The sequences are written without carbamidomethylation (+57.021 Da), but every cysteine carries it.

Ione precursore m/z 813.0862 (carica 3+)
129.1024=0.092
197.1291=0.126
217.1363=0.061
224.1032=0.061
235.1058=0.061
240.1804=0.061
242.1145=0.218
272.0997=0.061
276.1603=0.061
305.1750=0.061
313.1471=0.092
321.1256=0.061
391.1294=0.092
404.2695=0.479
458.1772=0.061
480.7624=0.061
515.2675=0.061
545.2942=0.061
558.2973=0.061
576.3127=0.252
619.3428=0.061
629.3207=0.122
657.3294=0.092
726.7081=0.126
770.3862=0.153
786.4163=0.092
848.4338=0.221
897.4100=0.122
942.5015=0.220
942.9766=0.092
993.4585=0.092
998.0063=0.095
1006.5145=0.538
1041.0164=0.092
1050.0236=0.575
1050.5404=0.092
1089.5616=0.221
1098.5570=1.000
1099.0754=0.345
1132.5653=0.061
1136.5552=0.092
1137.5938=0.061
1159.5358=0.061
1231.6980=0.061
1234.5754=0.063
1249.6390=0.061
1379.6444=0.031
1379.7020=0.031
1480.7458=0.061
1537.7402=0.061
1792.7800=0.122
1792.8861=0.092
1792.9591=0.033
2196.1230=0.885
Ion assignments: 404.27 y3+, 576.31 y5+, 480.76 y8++, 1089.56 y9+, 545.29 y9++, 770.39 y13++, 848.43 y15++, 1006.51 y19++, 1050.02 y20++, 2196.12 y21+, 1098.56 y21++, 558.30 y5-H2O+, 942.50 y8-H2O+, 998.01 y19-NH3++, 1041.02 y20-H2O++, 197.13 int(VP), 224.10 int(PSG-H2O), 242.11 int(PSG)
Matches:
* AAVPSGASTGVHEALELRDGDKTR (fairly confident)
Modified residues: none; Molecular formula: C101H169N33O37; Explained intensity: 64%; Bonds covered: 9 of 23; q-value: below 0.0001; Stretches of unproven order: A1-V3, G6-T9, G10-V11, H12-L15, L17-D19, G20-D21, K22-R24

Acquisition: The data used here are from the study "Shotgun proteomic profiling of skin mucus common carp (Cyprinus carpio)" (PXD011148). The analysed material came from Cyprinus carpio. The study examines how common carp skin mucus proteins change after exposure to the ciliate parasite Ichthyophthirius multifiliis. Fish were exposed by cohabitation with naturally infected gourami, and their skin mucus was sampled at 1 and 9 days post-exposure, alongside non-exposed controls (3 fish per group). The proteins underwent trypsin digestion. Which instrument? TripleTOF 5600.